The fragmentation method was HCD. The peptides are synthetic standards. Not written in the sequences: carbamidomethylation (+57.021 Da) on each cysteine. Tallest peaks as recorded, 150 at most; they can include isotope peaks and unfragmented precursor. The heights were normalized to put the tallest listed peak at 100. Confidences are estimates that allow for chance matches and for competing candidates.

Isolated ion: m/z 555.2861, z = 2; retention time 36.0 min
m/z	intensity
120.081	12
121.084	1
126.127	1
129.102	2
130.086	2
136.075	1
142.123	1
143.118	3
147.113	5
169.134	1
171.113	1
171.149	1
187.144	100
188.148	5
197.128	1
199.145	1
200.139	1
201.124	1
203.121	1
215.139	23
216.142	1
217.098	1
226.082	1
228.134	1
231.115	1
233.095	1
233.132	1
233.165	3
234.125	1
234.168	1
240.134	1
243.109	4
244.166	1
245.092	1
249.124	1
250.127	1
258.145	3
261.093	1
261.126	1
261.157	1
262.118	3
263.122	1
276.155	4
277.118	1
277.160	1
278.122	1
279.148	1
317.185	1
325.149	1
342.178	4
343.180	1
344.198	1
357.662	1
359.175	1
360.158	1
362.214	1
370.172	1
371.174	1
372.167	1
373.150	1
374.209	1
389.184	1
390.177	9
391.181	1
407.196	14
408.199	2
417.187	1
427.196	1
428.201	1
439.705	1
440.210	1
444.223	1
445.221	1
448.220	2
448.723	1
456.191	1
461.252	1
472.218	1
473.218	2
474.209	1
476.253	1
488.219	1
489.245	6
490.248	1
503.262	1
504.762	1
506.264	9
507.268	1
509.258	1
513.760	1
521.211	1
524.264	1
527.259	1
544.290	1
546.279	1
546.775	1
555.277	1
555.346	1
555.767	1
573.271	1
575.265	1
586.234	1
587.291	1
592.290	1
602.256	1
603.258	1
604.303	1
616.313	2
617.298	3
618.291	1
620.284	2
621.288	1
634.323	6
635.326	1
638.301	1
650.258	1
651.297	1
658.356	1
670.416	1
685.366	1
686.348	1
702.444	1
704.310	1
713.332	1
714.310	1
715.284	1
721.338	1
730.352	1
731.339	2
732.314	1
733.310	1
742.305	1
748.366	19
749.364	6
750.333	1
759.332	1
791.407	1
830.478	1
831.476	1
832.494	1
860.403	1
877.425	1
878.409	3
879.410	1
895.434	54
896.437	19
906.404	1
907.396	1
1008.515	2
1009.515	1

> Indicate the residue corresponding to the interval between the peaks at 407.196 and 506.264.
Here the gap is 99.068, a match for valine (V) with its residue mass of 99.068.

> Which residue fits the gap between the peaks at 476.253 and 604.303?
For a gap of 128.050, the match is glutamine (Q), with residue mass 128.059.

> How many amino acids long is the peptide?
The peptide has 9 residues.

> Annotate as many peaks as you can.
147.113 y1+, 276.155 y2+, 407.196 y3+, 506.264 y4+, 634.323 y5+, 748.366 y6+, 895.434 y7+, 448.220 y7++, 1008.515 y8+, 504.762 y8++, 215.139 b2+, 476.253 b4+, 604.303 b5+, 129.102 y1-H2O+, 130.086 y1-NH3+, 258.145 y2-H2O+, 389.184 y3-H2O+, 616.313 y5-H2O+, 617.298 y5-NH3+, 730.352 y6-H2O+, 731.339 y6-NH3+, 877.425 y7-H2O+, 878.409 y7-NH3+, 439.705 y7-NH3++, 197.128 b2-H2O+, 344.198 b3-H2O+, 685.366 b6-H2O+, 686.348 b6-NH3+, 187.144 a2+, 546.279 prec-H2O++, 200.139 QV-CO internal, 203.121 VM-CO internal, 228.134 QV internal, 231.115 VM internal, 234.125 FN-CO internal, 243.109 NQ internal, 262.118 FN internal, 342.178 NQV internal, 359.175 QVM internal, 360.158 VME internal, 390.177 FNQ internal, 473.218 NQVM internal, 488.219 QVME internal, 489.245 FNQV internal, 503.262 LFNQ internal, 120.081 immonium F, 121.084 immonium F 13C, 188.148 a2+ 13C, 216.142 b2+ 13C, 263.122 FN internal 13C, 277.160 y2+ 13C, 343.180 NQV internal 13C, 391.181 FNQ internal 13C, 408.199 y3+ 13C, 440.210 y7-NH3++ 13C, 448.723 y7++ 13C, 490.248 FNQV internal 13C, 507.268 y4+ 13C, 635.326 y5+ 13C, 749.364 y6+ 13C, 879.410 y7-NH3+ 13C, 896.437 y7+ 13C, 1009.515 y8+ 13C

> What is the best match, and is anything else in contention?
TLFNQVMEK [99%]

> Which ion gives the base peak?
The signal at m/z 187.144 corresponds to a2+, namely the first 2 residues (TL), charge 1+, minus CO.